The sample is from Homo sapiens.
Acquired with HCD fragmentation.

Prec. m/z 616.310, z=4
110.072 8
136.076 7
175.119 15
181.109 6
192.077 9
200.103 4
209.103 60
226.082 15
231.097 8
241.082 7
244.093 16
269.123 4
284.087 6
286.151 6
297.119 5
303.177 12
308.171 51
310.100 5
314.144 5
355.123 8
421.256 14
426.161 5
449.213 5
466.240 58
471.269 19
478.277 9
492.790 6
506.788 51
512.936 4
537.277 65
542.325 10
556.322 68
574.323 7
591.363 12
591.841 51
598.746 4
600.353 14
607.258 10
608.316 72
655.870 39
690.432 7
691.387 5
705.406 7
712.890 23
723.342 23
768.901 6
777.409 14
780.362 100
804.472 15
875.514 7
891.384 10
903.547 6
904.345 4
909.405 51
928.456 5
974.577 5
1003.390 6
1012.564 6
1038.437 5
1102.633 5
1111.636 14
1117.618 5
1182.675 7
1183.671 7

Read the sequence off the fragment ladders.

The precursor ion (m/z 616.310, charge 4+) has a neutral mass of 2461.211 Da.

The y series goes from the C-terminus, and its starting value is water plus a proton (19.018):
y1 175.119: +156.101 = R
y2 303.177: +128.058 = Q
y3 466.240: +163.063 = Y
y4 537.277: +71.037 = A
y5 608.316: +71.039 = A
y6 723.342: +115.026 = D
y7 780.362: +57.020 = G
y8 909.405: +129.043 = E
End of the y ladder to MH+: 1552.81 = an open gap

b ladder from the N-terminus, baseline proton = 1.007:
b2 209.103: +208.096 = a gap (could be A + H, in either order)
b3 308.171: +99.068 = V
b4 421.256: +113.085 = L/I
b5 478.277: +57.021 = G
b6 591.363: +113.086 = L/I
b7 690.432: +99.069 = V
b8 804.472: +114.040 = N
b10 1012.564: +208.092 = a gap (could be A + H, in either order)
b11 1111.636: +99.072 = V
b12 1182.675: +71.039 = A

Across the two ladders, b 1182.675 to the complement of y 909.405: 371.15 = an open gap

Putting the steps together: <gap 208.096>VLGLVN<gap 208.092>VA<gap 371.15>EGDAAYQR. This is not a full sequence. L is written for L/I.

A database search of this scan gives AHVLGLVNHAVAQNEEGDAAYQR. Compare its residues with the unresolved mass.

- AH: calculated 208.096, observed 208.096
- HA: calculated 208.096, observed 208.092
- QNE: calculated 371.144, observed 371.15
Whole peptide: calculated 2461.210 Da, measured 2461.211.

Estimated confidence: 99%
Marked peaks: imm. H (110.072) | imm. Y (136.076) | y1 (175.119) | a2 (181.109) | internal AQ (200.103) | b2 (209.103) | internal NE-H2O (226.082) | internal NE (244.093) | y2-NH3 (286.151) | y2 (303.177) | b3 (308.171) | internal AQN (314.144) | b4 (421.256) | y3-NH3 (449.213) | y3 (466.240) | b9 2+ (471.269) | b5 (478.277) | b10 2+ (506.788) | y4 (537.277) | b11 2+ (556.322) | b6 (591.363) | b12 2+ (591.841) | y5 (608.316) | b13 2+ (655.870) | b7 (690.432) | b14 2+ (712.890) | y6 (723.342) | b15-NH3 2+ (768.901) | b15 2+ (777.409) | y7 (780.362) | b8 (804.472) | y8 (909.405) | b10 (1012.564) | b11 (1111.636) | b12 (1182.675) | b12 isotope (1183.671)